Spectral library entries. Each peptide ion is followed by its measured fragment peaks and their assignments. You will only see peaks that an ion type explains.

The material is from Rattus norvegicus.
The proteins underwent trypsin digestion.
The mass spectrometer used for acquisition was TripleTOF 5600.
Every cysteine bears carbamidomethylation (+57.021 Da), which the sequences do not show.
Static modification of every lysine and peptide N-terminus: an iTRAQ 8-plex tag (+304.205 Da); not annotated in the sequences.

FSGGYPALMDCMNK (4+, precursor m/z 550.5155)
104.055		30 <imm M>;
136.077		100 <imm Y>;
282.180		32 <internal-PAL>;
305.213		37 <whole tag>;
451.317		68 <y1+>;
452.277		61 <b1+>;
521.298		15 <b2-H2O+>;
528.248		19 <internal-PALMD>;
539.310		21 <b2+>;
565.363		41 <y2+>;
578.325		18 <b3-H2O+>;
596.338		20 <b3+>;
653.348		65 <b4+>;
788.417		49 <a5+>;
816.416		46 <b5+>
Confidence: 99%

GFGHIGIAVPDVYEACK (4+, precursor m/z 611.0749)
110.071		41 <imm H>;
136.076		100 <imm Y>;
213.086		65 <internal-PD>;
293.112		18 <internal-YE>;
305.209		15 <whole tag>;
352.191		50 <b4++>;
362.233		28 <b1+>;
408.737		24 <b5++>;
437.242		73 <b6++>;
451.310		47 <y1+>;
493.790		41 <b7++>;
509.292		19 <b2+>;
529.303		97 <b8++>;
566.318		86 <b3+>;
578.837		40 <b9++>;
675.379		19 <a4+>;
682.377		39 <y3+>;
684.875		24 <b11++>;
703.377		46 <b4+>;
1057.599		12 <b8+>;
1156.667		13 <b9+>
Confidence: 99%

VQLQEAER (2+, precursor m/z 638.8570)
175.115		61 <y1+>;
287.137		58 <y2-NH3+>;
375.200		67 <y3+>;
404.273		100 <b1+>;
486.228		47 <y4-H2O+>;
532.340		89 <b2+>;
632.297		48 <y5+>;
745.370		69 <y6+>;
856.401		45 <y7-NH3+>;
873.433		67 <y7+>
Confidence: 95%